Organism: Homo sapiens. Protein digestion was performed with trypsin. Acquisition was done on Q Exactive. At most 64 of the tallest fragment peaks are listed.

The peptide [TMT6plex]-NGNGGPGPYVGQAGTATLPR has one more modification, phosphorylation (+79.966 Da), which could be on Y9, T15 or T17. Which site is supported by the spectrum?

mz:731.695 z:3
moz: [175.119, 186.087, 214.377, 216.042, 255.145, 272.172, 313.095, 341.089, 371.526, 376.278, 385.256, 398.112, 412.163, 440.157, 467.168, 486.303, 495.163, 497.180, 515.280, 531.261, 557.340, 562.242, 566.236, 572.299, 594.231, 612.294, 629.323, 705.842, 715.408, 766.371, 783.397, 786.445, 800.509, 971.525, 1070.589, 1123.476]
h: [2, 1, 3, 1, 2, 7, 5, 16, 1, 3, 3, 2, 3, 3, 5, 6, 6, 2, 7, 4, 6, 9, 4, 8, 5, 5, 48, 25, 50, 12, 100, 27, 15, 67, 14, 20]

ion(s): y7 at 715.408, y8 at 786.445 and y10 at 971.525 | fits: Y9 | does not fit: T15. Y9 fits y7 at 715.408, y8 at 786.445 and y10 at 971.525; the alternative, T17, fails to. It sits on Y9: [TMT6plex]-NGNGGPGPY[Phospho]VGQAGTATLPR.

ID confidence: 99%
Peak labels:
175.12,y1
186.09,int GQ
216.04,Imm-Y(ph)
255.15,y2-NH3
272.17,y2
313.10,int PY[Phospho]-CO
341.09,int PY[Phospho]
385.26,y3
398.11,int GPY[Phospho]
440.16,int PY[Phospho]V
486.30,y4
495.16,int PGPY[Phospho]
497.18,int GPY[Phospho]V
515.28,b3
557.34,y5
572.30,b4
594.23,int PGPY[Phospho]V
612.29,b5-NH3
629.32,b5
705.84,y13++
715.41,y7
766.37,b7-NH3
783.40,b7
786.45,y8
971.53,y10
1070.59,y11
1123.48,b9